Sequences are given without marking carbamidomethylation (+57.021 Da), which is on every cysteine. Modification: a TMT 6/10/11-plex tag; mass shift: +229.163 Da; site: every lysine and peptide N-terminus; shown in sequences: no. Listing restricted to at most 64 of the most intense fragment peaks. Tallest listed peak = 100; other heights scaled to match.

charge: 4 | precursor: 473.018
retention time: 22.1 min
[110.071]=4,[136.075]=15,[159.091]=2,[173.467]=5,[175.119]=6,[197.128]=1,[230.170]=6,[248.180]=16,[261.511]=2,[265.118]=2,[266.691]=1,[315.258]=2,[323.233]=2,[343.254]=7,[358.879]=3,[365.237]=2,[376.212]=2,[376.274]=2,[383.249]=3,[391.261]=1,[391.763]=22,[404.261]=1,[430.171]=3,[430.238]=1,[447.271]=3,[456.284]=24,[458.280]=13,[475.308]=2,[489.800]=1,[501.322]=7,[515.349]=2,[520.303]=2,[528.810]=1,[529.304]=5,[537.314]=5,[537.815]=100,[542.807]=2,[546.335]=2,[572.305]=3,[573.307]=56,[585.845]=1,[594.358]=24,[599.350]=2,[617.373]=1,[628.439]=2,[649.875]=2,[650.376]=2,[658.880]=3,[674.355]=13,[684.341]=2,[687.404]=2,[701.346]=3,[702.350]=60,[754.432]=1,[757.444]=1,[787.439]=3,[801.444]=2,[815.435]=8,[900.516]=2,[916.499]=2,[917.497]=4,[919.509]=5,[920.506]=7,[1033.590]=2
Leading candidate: LDDEIYEHLKR
Confidence: secure
Lower-ranked matches: none in contention
Chemical formula: C79[13C]8H139N19[15N]2O25
Calculated mass: 1888.0460 Da
Matched intensity: 81%
Bonds covered: 10 of 10
Protein: Protein PBDC1 homolog (CTHT_0018130, G0S2Q9)
Location: 52-62
Organism: Chaetomium thermophilum
Measured neutral mass: 1888.043 Da
Residues the ladder does not order: none
Annotation:
ion	m/z
immonium H	110.071
immonium Y	136.075
y1	175.119
intact tag	230.170
y4+++	261.511
y2++	266.691
a1	315.258
y3++	323.233
b1	343.254
y6+++	358.879
y4-NH3++	383.249
y4++	391.763
int(YEH)	430.171
y5++	456.284
b2	458.280
y2-NH3	515.349
y6-H2O++	528.810
y6-NH3++	529.304
y6++	537.815
b3	573.307
y7-NH3++	585.845
y7++	594.358
y3-NH3	628.439
y8-H2O++	649.875
y8-H2O++ iso1	650.376
y8++	658.880
a4	674.355
b4-H2O	684.341
b4	702.350
a5	787.439
b5	815.435

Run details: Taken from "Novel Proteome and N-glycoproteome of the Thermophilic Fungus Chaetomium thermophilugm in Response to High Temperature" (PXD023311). The sample was taken from Thermochaetoides thermophila. The sample: strain: CGMCC 3.17990; material: mycelium; medium: CCM medium; time: 3 days growth; temperature: 30, 50 and 55 °C mixed in one TMT set; fraction: 15. Proteolysis: trypsin. Tandem mass spectra were obtained on Q Exactive Plus by means of HCD fragmentation.